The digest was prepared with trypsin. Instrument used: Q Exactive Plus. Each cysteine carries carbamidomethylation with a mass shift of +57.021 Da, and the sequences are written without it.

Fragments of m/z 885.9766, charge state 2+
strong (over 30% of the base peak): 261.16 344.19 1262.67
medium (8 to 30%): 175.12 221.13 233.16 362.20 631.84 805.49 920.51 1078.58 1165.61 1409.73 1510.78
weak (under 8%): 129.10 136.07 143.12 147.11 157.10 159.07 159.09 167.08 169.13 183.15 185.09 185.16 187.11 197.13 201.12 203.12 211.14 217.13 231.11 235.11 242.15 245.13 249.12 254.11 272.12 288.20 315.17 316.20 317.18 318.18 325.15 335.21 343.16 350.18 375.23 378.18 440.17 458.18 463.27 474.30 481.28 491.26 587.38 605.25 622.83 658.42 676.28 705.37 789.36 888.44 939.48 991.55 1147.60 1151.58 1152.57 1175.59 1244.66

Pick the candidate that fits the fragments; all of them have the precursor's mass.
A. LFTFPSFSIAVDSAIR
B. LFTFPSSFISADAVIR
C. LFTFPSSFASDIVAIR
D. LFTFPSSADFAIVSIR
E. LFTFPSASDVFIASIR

D - LFTFPSSADFAIVSIR. The b and y ions that match come to 11 for A, 12 for B, 12 for C, 18 for D and 14 for E.

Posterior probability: 99%
Annotated peaks:
int. PS-CO	157.10
int. SA	159.07
int. PS-H2O	167.08
y1	175.12
int. PS	185.09
int. VS	187.11
int. SI	201.12
int. FP-CO	217.13
int. FT-CO	221.13
int. FT-H2O	231.11
a2	233.16
int. FP	245.13
int. FT	249.12
int. PSS-H2O	254.11
b2	261.16
int. PSS	272.12
y2	288.20
int. PSSA	343.16
b3-H2O	344.19
b3	362.20
y3	375.23
int. PSSAD	458.18
y4	474.30
b4-H2O	491.26
y5	587.38
int. PSSADF	605.25
y12-H2O 2+	622.83
y12 2+	631.84
y6	658.42
y13 2+	705.37
y7	805.49
y8	920.51
y9	991.55
y10	1078.58
y11-H2O	1147.60
y11	1165.61
y12-H2O	1244.66
y12	1262.67
y13	1409.73
y14	1510.78